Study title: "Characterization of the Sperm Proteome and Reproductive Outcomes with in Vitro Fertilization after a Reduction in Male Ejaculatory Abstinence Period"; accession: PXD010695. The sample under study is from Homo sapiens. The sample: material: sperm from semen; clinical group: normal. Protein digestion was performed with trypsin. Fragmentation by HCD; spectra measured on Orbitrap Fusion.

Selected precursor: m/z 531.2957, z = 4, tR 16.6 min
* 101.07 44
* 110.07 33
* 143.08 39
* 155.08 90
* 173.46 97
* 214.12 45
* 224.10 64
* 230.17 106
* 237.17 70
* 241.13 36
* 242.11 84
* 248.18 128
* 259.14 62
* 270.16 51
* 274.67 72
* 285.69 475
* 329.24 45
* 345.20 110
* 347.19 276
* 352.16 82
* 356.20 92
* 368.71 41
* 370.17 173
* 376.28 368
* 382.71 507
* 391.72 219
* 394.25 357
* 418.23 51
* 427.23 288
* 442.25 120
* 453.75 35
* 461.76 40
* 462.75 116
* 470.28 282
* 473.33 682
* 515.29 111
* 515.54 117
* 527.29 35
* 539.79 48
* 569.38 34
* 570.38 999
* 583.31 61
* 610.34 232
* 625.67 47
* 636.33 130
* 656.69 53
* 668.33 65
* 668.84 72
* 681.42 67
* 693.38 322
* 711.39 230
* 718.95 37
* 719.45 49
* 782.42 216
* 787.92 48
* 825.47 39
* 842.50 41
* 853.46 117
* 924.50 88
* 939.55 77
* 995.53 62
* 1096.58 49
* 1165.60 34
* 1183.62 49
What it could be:
1. [+229.1629]-DPPATAAAATSPGSQPPK[+229.1629] [high]
Modified residues: a TMT 6/10/11-plex tag on the N-terminus and a TMT 6/10/11-plex tag on K18 | Elemental formula: C87[13C]8H154N22[15N]2O30 | Monoisotopic mass: 2121.1472 Da | Share of listed intensity explained: 61% | Protein match: Mitochondrial pyruvate carrier 1-like protein (MPC1L, P0DKB6) | Protein's organism: Homo sapiens | Residues the ladder does not order: P3-A4, G13-Q15
Peak identities: 101.07 Imm-Q, 143.08 internal AA, 155.08 internal PG, 214.12 internal AAA, 224.10 internal SPG-18, 230.17 tag ion, 237.17 y2(2+), 242.11 internal SPG, 285.69 y3(2+), 345.20 b1, 370.17 internal PGSQ, 376.28 y1, 442.25 b2, 461.76 y7-17(2+), 470.28 y7(2+), 473.33 y2, 570.38 y3, 610.34 b4, 681.42 y4-17, 693.38 b5-18, 711.39 b5, 782.42 b6, 825.47 y6-17, 842.50 y6, 853.46 b7, 924.50 b8, 939.55 y7, 995.53 b9, 1096.58 b10, 1165.60 b11-18, 1183.62 b11